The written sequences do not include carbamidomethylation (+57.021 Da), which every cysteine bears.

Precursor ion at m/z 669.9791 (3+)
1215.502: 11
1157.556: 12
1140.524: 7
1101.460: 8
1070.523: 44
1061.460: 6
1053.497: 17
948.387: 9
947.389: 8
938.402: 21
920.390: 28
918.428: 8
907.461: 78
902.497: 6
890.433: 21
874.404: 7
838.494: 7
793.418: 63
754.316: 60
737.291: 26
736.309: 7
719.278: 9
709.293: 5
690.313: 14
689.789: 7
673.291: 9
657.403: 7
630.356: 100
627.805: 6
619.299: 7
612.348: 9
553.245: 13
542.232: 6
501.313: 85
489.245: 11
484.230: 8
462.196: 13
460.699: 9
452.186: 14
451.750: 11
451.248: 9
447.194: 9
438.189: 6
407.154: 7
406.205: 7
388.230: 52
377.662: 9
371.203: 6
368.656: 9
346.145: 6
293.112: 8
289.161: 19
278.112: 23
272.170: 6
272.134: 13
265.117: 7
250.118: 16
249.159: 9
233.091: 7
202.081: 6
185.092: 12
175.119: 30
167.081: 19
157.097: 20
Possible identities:
- KNYM[Oxidation]SNPSYNYEIVNR | almost certain
Mods: oxidation on M4; Formula: C87H130N24O29S; Calculated monoisotopic mass: 2006.9156 Da; Precursor mass error: -0.1 ppm; Share of listed intensity explained: 86%; Protein: Cytoplasmic dynein 1 heavy chain 1 (DYNC1H1, Q14204); Location: 3369-3384; Stretches of unproven order: K1-Y3, S5-N6
Interpreted peaks: 157.097 (internal PS-28), 167.081 (internal PS-18), 175.119 (y1), 185.092 (internal PS), 202.081 (internal SN), 250.118 (internal NY-28), 265.117 (internal YE-28), 272.134 (y2-17), 278.112 (internal NY), 289.161 (y2), 293.112 (internal YE), 368.656 (b6-18^2), 371.203 (y3-17), 377.662 (b6^2), 388.230 (y3), 406.205 (b3), 407.154 (internal NYE), 460.699 (b8-18^2), 462.196 (internal NPSY), 489.245 (b4-64), 501.313 (y4), 542.232 (b9-18^2), 553.245 (b4), 612.348 (y5-18), 619.299 (y10-17^2), 627.805 (y10^2), 630.356 (y5), 689.789 (b11^2), 690.313 (b6-64), 736.309 (b6-18), 737.291 (b6-17), 754.316 (b6), 793.418 (y6), 874.404 (b8-64), 890.433 (y7-17), 907.461 (y7), 920.390 (b8-18), 938.402 (b8), 1053.497 (y8-17), 1070.523 (y8), 1101.460 (b9), 1140.524 (y9-17), 1157.556 (y9), 1215.502 (b10)

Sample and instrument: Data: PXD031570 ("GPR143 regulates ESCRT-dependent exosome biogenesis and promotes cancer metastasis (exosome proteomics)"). Organism: Homo sapiens. Experimental condition: strain: MCF7; material: exosomes. The instrument used was Q Exactive.